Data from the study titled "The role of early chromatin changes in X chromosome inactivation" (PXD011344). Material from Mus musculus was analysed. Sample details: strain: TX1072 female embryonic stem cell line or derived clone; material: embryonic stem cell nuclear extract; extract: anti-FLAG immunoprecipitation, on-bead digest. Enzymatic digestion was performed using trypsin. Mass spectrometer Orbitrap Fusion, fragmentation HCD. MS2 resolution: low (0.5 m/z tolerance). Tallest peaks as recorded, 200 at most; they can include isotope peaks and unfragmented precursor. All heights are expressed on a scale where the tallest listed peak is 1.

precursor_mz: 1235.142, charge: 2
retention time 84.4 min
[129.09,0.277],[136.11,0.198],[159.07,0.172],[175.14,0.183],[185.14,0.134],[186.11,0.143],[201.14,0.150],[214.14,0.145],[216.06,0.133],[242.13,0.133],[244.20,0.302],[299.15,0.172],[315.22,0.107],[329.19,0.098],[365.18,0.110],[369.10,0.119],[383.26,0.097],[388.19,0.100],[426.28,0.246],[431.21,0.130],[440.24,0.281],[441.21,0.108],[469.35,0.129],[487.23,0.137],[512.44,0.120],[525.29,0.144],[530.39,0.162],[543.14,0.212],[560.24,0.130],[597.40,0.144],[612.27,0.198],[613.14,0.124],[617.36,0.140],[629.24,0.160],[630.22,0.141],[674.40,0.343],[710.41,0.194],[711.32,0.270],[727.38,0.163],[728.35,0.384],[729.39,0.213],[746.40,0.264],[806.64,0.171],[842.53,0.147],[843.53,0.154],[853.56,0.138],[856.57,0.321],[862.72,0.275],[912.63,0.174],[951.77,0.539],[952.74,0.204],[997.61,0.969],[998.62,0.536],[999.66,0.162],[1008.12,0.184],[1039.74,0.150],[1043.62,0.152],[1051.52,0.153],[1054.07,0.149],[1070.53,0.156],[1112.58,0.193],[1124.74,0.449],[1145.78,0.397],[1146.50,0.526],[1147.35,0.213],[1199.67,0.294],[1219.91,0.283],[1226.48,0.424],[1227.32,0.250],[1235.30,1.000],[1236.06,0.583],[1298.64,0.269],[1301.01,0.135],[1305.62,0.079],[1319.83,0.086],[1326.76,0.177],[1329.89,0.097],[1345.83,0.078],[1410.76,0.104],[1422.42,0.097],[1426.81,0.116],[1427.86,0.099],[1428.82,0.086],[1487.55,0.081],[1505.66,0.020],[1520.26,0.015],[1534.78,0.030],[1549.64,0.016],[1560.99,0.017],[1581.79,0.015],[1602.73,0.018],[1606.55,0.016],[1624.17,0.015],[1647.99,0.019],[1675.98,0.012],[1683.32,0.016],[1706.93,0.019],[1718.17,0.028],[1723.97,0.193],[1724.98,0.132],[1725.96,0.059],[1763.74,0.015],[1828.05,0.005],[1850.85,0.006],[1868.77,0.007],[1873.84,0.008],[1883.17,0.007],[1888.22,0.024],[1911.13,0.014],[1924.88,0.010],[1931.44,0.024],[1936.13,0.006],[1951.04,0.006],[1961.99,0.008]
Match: QLSGACSVPSLQVSDPLLGSVQQR
Certainty: 99%
Calculated mass: 2468.2693 Da
Share of listed intensity explained: 34%
Bond coverage: 15 of 23
Protein match: Pleckstrin homology domain containing, family G (with RhoGef domain) member 1 (Plekhg1, A0A5F8MPP0)
Protein positions: 1207-1230
Taxon: Mus musculus
Precursor neutral mass: 2468.269 Da
Order taken from the database: Q1-L2, G4-C6, S7-V8, S10-L11, P16-L18
Annotated peaks: 175.14 [y(1)], 431.21 [y(3)], 530.39 [y(4)], 617.36 [y(5)], 674.40 [y(6)], 997.61 [y(9)], 1112.58 [y(10)], 1199.67 [y(11)], 1298.64 [y(12)], 1426.81 [y(13)], 1723.97 [y(16)], 862.72 [y(16)(2+)], 242.13 [b(2)], 329.19 [b(3)], 560.24 [b(6)], 746.40 [b(8)], 843.53 [b(9)], 1043.62 [b(11)], 440.24 [b(5)-NH3], 629.24 [b(7)-H2O], 728.35 [b(8)-H2O], 214.14 [a(2)], 1226.48 [precursor-H2O(2+)], 441.21 [b(5)-NH3 M+1], 998.62 [y(9) M+1], 1427.86 [y(13) M+1], 1724.98 [y(16) M+1]